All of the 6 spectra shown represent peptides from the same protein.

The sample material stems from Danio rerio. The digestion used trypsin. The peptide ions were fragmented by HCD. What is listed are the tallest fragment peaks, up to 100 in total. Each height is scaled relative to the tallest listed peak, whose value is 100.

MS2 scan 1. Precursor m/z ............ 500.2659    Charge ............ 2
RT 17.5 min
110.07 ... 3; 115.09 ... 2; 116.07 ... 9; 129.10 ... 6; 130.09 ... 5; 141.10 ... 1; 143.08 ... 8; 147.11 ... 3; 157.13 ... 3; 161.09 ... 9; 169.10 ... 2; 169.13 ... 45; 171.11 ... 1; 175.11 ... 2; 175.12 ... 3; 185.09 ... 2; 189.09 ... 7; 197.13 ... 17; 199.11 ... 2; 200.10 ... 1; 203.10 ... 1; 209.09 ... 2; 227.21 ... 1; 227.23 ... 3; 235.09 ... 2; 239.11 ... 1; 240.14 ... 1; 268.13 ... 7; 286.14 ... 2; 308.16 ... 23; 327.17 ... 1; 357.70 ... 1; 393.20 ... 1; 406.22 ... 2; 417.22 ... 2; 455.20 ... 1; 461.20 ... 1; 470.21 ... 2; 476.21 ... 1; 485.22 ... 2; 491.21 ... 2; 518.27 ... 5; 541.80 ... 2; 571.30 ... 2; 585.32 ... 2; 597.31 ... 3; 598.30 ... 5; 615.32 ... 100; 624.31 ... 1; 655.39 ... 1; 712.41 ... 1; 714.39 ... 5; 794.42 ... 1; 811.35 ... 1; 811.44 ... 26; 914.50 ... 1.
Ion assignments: 615.32: y5; 169.13: int. PV-28; 811.44: y7; 308.16: y5^2; 197.13: int. PV; 161.09: a2; 268.13: b3-18; 189.09: b2; 714.39: y6; 518.27: y4; 598.30: y5-17; 175.12: y1; 597.31: y5-18; 417.22: y3; 406.22: y7^2; 286.14: b3; 199.11: int. TP; 357.70: y6^2; 327.17: int. PTQ; 171.11: int. TP-28; 794.42: y7-17
Best candidate: STPVPTQNR - 99%

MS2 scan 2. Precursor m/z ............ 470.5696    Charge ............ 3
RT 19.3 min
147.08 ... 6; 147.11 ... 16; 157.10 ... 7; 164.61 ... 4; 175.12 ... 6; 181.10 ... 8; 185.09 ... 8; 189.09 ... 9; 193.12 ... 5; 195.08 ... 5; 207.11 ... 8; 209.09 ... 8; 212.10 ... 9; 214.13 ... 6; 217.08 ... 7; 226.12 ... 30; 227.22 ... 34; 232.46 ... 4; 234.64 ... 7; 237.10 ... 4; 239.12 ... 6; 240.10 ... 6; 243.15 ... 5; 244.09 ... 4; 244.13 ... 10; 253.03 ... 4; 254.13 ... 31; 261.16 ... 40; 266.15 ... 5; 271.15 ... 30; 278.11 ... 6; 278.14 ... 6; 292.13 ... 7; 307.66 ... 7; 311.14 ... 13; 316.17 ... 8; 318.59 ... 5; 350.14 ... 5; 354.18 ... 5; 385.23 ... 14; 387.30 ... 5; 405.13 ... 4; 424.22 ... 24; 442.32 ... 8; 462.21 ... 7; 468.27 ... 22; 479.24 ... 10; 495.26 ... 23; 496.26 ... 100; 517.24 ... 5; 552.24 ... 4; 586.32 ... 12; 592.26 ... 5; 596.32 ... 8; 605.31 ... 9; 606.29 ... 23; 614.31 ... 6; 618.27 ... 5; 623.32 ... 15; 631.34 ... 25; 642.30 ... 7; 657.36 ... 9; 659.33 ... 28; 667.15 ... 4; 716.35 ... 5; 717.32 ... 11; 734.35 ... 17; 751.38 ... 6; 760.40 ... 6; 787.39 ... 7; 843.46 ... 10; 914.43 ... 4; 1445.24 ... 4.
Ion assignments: 496.26: b4; 261.16: y2; 254.13: b2-17; 271.15: b2; 226.12: int. PQ; 659.33: b5; 631.34: a5; 424.22: y3; 495.26: y4; 606.29: y5-17; 468.27: a4; 734.35: y6-17; 147.11: y1; 623.32: y5; 479.24: b4-17; 244.13: y2-17; 642.30: b5-17; 292.13: int. QY; 787.39: b6; 278.11: int. YN; 751.38: y6; 243.15: y2-18; 517.24: int. PQYQ; 914.43: y7
Best candidate: NRPQYQQAYNK - 99%

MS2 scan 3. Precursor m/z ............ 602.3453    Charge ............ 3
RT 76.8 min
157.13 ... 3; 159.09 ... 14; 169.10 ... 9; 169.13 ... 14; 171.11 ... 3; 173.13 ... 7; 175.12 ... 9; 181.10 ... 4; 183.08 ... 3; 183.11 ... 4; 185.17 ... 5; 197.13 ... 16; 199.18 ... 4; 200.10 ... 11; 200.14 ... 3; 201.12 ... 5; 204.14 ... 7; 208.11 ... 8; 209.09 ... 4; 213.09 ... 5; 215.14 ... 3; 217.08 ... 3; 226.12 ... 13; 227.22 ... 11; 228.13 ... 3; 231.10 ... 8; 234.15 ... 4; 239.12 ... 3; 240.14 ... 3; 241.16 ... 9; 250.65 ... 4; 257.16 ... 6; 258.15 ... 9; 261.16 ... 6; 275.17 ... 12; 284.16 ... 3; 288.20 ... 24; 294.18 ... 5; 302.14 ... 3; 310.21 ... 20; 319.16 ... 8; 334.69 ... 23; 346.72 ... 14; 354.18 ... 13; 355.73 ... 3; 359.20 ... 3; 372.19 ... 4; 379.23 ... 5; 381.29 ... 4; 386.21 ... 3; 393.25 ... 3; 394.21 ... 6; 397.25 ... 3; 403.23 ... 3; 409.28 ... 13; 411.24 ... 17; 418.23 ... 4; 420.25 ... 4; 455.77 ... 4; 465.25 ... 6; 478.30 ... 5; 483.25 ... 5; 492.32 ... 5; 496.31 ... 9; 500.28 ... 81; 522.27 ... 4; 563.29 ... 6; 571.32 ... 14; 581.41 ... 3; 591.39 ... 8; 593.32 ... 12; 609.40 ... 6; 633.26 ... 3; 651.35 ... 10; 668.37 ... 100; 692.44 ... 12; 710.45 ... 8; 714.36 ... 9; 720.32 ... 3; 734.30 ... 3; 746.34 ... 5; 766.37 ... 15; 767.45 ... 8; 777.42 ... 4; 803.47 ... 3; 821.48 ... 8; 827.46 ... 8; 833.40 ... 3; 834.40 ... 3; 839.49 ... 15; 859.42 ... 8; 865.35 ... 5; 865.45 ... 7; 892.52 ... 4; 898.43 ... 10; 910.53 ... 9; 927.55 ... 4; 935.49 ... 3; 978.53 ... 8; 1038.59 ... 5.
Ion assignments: 668.37: y6; 500.28: y4; 334.69: y6^2; 310.21: b3; 197.13: b2; 839.49: b8; 571.32: y5; 169.13: a2; 354.18: int. PQQ; 409.28: b4; 226.12: int. PQ; 275.17: y2; 692.44: b7-18; 200.10: int. AQ; 651.35: y6-17; 169.10: int. PA; 496.31: b5; 910.53: b9; 258.15: y2-17; 591.39: b6-18; 821.48: b8-18; 231.10: int. TE; 710.45: b7; 173.13: int. SL-28; 257.16: y2-18; 609.40: b6; 394.21: int. PAPQ; 201.12: int. SL; 1038.59: b10; 483.25: y4-17; 478.30: b5-18; 213.09: int. TE-18; 250.65: y4^2; 183.11: int. SL-18; 381.29: a4; 522.27: int. PAPQQ; 892.52: b9-18; 403.23: y3; 215.14: int. LT; 302.14: int. TEA; 200.14: int. QV-28; 581.41: a6; 228.13: int. QV; 386.21: y3-17
Best candidate: PVLVSLTEAQVPAPQQK - 99%

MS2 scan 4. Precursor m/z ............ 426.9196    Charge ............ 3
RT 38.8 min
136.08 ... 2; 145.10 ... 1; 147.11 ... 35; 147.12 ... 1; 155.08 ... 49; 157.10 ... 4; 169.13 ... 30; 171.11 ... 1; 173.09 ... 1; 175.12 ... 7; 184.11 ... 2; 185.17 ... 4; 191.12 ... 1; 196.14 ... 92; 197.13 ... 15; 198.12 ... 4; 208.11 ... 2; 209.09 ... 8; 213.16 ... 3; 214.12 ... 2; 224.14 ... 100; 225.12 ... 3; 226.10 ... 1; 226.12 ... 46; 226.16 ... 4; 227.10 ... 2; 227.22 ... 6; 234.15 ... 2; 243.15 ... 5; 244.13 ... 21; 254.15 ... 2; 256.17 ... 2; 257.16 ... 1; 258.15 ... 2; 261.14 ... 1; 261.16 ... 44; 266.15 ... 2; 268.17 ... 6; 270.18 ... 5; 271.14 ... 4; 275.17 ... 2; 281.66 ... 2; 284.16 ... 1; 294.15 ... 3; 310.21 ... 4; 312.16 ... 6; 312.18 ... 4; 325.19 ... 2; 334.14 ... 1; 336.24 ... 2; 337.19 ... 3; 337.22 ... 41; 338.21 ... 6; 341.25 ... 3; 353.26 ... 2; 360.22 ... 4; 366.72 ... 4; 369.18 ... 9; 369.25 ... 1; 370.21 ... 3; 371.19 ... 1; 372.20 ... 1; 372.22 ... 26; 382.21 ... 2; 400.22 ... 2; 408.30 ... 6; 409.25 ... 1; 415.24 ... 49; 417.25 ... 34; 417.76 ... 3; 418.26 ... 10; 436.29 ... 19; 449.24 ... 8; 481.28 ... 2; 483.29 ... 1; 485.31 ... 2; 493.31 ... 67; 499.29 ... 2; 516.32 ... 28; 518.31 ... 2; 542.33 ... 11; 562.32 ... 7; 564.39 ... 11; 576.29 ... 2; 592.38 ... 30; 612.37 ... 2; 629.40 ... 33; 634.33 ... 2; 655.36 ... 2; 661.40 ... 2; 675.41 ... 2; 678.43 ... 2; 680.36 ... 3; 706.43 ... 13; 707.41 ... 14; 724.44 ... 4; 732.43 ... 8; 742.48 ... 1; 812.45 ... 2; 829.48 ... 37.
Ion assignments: 155.08: b2; 415.24: y7^2; 829.48: y7; 732.43: y6; 449.24: y3; 562.32: y4; 175.12: y1; 338.21: y5^2; 366.72: y6^2; 226.16: a3; 312.18: y2; 225.12: y3^2; 812.45: y7-17; 254.15: b3; 675.41: y5; 281.66: y4^2
Best candidate: GPVPVPGLIHHR - 99%

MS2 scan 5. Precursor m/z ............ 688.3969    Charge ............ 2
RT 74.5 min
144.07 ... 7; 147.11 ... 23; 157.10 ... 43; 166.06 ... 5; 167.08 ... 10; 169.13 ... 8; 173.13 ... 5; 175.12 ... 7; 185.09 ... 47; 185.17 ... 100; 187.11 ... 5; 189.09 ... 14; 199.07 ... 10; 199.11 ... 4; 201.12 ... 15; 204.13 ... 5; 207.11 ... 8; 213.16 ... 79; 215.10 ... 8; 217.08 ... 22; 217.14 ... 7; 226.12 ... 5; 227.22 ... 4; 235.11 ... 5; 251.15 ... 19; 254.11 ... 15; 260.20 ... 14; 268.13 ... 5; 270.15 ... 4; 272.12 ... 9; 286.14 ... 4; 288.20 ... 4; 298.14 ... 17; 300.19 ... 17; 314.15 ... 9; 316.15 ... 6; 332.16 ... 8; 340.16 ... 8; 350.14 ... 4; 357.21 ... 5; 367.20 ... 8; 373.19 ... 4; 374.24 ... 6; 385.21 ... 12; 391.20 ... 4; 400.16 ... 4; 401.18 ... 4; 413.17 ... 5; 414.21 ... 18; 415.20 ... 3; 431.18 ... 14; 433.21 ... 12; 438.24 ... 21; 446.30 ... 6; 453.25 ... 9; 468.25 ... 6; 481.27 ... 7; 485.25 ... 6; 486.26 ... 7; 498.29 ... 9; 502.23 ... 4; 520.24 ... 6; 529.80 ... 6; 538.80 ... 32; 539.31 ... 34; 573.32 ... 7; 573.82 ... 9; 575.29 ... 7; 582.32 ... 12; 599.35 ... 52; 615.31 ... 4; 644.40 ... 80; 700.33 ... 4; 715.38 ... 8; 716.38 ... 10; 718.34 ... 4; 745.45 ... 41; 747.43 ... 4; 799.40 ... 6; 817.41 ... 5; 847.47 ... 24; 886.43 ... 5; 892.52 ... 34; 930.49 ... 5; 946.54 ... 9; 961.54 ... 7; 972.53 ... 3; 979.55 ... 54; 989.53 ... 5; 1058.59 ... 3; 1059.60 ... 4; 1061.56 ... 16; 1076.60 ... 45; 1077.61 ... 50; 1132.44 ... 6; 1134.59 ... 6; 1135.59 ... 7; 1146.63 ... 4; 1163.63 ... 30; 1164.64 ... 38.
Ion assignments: 185.17: a2; 644.40: y6; 213.16: b2; 979.55: y9; 1077.61: y10 isotope; 185.09: int. SP; 1076.60: y10; 157.10: int. SP-28; 745.45: y7; 1164.64: y11 isotope; 892.52: y8; 539.31: y10^2 isotope; 538.80: y10^2; 1163.63: y11; 147.11: y1; 300.19: b3; 201.12: int. LS; 254.11: int. SPS-18; 189.09: int. TS; 260.20: y2; 385.21: int. LSPS; 433.21: int. PSFT; 582.32: y11^2; 167.08: int. SP-18; 314.15: int. PSF-18; 498.29: int. PTSVI; 272.12: int. SPS; 573.82: y11-18^2 isotope; 332.16: int. PSF; 207.11: int. SF-28; 961.54: y9-18; 481.27: y9-18^2; 573.32: y11-18^2; 446.30: y4; 529.80: y10-18^2; 235.11: int. SF; 268.13: int. PTS-18; 173.13: int. LS-28; 930.49: b9; 187.11: int. SV; 1059.60: y10-18 isotope; 199.11: int. TP; 286.14: int. PTS; 1058.59: y10-18
Best candidate: VLSPSFTPTSVIK - 99%

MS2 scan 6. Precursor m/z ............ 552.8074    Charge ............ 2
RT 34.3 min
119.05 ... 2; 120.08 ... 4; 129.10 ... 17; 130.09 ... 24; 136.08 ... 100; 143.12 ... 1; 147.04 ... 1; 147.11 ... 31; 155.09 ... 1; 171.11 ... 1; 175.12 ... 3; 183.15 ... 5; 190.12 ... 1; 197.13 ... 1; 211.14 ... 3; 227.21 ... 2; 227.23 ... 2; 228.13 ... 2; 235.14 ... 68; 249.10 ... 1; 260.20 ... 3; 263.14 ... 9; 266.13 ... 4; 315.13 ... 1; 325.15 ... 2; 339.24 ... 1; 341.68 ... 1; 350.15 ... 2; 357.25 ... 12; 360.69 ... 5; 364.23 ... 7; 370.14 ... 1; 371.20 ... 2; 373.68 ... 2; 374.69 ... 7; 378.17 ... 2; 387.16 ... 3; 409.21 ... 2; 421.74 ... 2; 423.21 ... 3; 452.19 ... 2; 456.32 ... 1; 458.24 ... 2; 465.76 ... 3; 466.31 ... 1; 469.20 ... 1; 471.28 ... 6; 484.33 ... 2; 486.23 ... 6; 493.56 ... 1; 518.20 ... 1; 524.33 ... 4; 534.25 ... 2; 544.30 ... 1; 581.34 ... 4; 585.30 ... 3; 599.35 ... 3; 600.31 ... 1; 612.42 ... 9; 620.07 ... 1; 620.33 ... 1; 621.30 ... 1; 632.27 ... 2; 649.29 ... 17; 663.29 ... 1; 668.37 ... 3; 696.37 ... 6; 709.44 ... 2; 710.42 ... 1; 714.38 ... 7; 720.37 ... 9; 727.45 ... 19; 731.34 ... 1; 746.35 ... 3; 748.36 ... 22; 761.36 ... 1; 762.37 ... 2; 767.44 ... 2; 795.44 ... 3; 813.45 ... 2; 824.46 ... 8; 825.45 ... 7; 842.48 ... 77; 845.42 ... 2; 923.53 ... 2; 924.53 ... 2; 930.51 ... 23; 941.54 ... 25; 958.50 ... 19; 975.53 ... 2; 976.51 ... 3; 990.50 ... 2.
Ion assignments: 136.08: Y immonium; 842.48: y7; 235.14: a2; 147.11: y1; 941.54: y8; 130.09: y1-17; 930.51: a8; 748.36: b6; 958.50: b8; 727.45: y6; 129.10: y1-18; 649.29: b5; 357.25: y3; 720.37: a6; 612.42: y5; 263.14: b2; 824.46: y7-18; 374.69: b6^2; 825.45: y7-17; 364.23: y6^2; 471.28: y8^2; 486.23: int. VDDR; 183.15: int. PL-28; 260.20: y2; 423.21: b7^2; 387.16: int. DDR; 211.14: int. PL; 325.15: b5^2; 924.53: y8-17; 845.42: b7; 923.53: y8-18; 371.20: int. DRV; 378.17: b3; 421.74: y7^2; 709.44: y6-18; 632.27: b5-17; 710.42: y6-17; 339.24: y3-18; 456.32: y4; 197.13: int. VP; 731.34: b6-17; 544.30: precursor-17^2; 466.31: int. RVPL; 621.30: a5
Best candidate: YVDDRVPLK - 99%

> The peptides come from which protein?
Eukaryotic translation initiation factor 4E transporter isoform X1 (eif4enif1, A0AC58JRD3).

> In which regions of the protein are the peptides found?
YVDDRVPLK (82-90), PVLVSLTEAQVPAPQQK (510-526), GPVPVPGLIHHR (538-549), NRPQYQQAYNK (621-631), VLSPSFTPTSVIK (666-678), STPVPTQNR (736-744).

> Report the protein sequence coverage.
71 of the 944 residues, or 8%.